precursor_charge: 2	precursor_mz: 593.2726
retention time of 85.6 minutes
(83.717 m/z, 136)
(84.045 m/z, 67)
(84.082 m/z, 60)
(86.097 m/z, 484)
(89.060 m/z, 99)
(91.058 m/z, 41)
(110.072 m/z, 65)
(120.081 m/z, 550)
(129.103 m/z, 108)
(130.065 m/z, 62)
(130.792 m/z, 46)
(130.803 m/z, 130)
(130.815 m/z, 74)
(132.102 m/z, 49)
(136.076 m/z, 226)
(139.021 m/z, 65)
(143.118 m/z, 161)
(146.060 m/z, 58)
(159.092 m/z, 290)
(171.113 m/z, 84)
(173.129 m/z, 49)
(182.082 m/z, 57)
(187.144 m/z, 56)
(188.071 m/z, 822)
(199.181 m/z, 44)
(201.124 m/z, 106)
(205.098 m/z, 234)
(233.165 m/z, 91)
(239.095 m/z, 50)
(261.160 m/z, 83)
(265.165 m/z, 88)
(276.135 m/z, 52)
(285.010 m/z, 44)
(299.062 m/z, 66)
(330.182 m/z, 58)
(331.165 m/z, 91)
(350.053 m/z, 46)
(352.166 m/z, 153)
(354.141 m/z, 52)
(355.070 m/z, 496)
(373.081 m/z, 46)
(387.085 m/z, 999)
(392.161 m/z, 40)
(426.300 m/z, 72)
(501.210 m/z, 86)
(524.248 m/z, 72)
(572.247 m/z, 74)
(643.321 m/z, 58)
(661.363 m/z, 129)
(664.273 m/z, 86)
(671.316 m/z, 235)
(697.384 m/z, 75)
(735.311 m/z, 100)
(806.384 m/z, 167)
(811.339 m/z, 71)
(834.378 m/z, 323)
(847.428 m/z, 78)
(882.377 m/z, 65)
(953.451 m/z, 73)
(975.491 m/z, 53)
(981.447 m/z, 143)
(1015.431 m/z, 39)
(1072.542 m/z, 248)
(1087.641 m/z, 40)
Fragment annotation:
- 205.098: y_1 +W
- 352.166: y_2 +F
- 1015.431: y_7
- 171.113: b_2 +VA
- 524.248: b_5 +SEH
- 671.316: b_6 +F
- 834.378: b_7 +Y
- 981.447: b_8 +F
- 143.118: a_2
- 643.321: a_6
- 806.384: a_7
- 953.451: a_8
- 354.141: internal SEH
- 501.210: internal SEHF
- 84.045: immonium E-H2O
- 110.072: immonium H
- 120.081: immonium F
- 136.076: immonium Y
- 159.092: immonium W
Rank 1: VASEHFYFW [99%]
PTMs: none
Molecular formula: C60H72N12O14
Monoisotopic mass: 1184.5291 Da
Precursor error: +1.3 ppm
Source protein: Integrator complex subunit 7 (INTS7, Q9NVH2)
Location: 553-561
Observed mass: 1184.531 Da
Residues the ladder does not order: V1-A2, S3-H5

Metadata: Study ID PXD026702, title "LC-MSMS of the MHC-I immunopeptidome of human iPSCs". In terms of species, the sample is from Homo sapiens. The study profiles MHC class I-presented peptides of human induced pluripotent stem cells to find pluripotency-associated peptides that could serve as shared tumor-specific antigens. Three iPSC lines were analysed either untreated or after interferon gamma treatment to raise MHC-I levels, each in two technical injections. Recorded for this sample: strain: Fibro-iPSC; material: cells; treatment: interferon gamma; dose: 40 ng/mL; time: 72 hours; extract: MHC class I immunoprecipitation (W6/32). Protease: none. Tandem mass spectra were obtained on Q Exactive HF.